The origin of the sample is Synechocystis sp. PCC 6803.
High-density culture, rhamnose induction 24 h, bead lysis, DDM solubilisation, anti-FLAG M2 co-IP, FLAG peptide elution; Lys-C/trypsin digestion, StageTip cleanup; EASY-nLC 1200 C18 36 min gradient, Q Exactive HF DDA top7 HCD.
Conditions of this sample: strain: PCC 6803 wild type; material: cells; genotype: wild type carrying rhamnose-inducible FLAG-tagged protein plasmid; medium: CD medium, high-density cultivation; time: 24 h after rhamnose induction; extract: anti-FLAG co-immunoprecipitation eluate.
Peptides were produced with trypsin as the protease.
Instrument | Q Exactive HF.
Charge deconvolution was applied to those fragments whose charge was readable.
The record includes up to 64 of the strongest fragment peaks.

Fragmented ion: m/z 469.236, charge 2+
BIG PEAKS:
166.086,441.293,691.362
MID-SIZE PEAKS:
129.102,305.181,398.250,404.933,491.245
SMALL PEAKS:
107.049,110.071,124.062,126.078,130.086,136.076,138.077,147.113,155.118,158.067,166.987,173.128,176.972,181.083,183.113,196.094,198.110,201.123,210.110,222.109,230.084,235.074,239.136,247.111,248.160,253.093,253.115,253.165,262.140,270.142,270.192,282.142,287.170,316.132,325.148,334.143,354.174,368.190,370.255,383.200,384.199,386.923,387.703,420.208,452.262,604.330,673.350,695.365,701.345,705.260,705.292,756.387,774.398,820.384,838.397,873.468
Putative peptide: VM(+15.99)SLADGTK
P(correct): 99%
Modifications: oxidation on M2
Bonds covered: 8 of 8
Fragment annotation: {"y1-H2O": 129.10, "y1-NH3": 130.09, "y1": 147.11, "b2-CH4SO": 183.11, "b2": 247.11, "y2": 248.16, "b3-CH4SO": 270.14, "y3-H2O": 287.17, "y3": 305.18, "b3-H2O": 316.13, "b3": 334.14, "y4": 420.21, "y5": 491.25, "y6": 604.33, "y7-H2O": 673.35, "y7": 691.36, "y8-CH4SO": 774.40, "y8-H2O": 820.38, "y8": 838.40}